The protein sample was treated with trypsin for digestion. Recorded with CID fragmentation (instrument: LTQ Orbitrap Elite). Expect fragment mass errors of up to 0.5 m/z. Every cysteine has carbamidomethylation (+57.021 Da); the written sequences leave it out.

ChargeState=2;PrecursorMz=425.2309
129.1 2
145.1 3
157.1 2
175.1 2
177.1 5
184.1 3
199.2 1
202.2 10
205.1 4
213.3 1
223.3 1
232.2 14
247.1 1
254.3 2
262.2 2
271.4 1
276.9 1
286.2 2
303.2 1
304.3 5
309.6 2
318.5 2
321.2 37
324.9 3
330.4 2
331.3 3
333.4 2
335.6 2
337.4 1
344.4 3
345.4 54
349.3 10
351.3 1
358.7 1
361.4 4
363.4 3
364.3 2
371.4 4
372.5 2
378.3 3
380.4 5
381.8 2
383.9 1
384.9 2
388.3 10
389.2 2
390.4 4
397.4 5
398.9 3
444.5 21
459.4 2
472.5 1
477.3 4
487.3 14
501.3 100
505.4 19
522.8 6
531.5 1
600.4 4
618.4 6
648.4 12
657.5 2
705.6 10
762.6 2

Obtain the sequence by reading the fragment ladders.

A precursor at m/z 425.2309 with charge 2+ means a neutral mass of 848.447 Da.

y series, read from the C-terminus, beginning at water plus a proton (19.018):
y2 232.2: +213.2 = a gap (could be G + R, or N + V, in either order)
y3 345.4: +113.2 = L/I
y4 444.5: +99.1 = V
y5 501.3: +56.8 = G
y6 648.4: +147.1 = F
y7 705.6: +57.2 = G
y8 762.6: +57.0 = G
MH+ exceeds the last y ion by 86.9, corresponding to S

The b series is read from the N-terminus and starts from a proton (1.007):
b2 145.1: +144.1 = a gap (could be G + S, in either order)
b3 202.2: +57.1 = G
b4 349.3: +147.1 = F
b(n) 505.4: +156.1 = a gap (could be R, or G + V, in either order)
b(n) 618.4: +113.0 = L/I
Difference between MH+ less water and the last b ion: 213.0 = a gap (could be G + R, or N + V, in either order)

So far the sequence reads SGGFGVL[213.2], with masses in place of the unread parts. Each L may be isoleucine.

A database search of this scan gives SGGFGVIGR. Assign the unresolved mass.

Gap 213.2 -> GR (213.123)
Total: 848.450 Da calculated, 848.447 Da from the precursor.

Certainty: 99%
Fragment annotation: 145.1 -> b2 | 157.1 -> y1-H2O | 184.1 -> b3-H2O | 202.2 -> b3 | 232.2 -> y2 | 324.9 -> y6^2+ | 331.3 -> b4-H2O | 345.4 -> y3 | 349.3 -> b4 | 378.3 -> a5 | 388.3 -> b5-H2O | 389.2 -> b5-H2O 13C | 444.5 -> y4 | 477.3 -> a6 | 487.3 -> b6-H2O | 501.3 -> y5 | 505.4 -> b6 | 600.4 -> b7-H2O | 618.4 -> b7 | 648.4 -> y6 | 705.6 -> y7 | 762.6 -> y8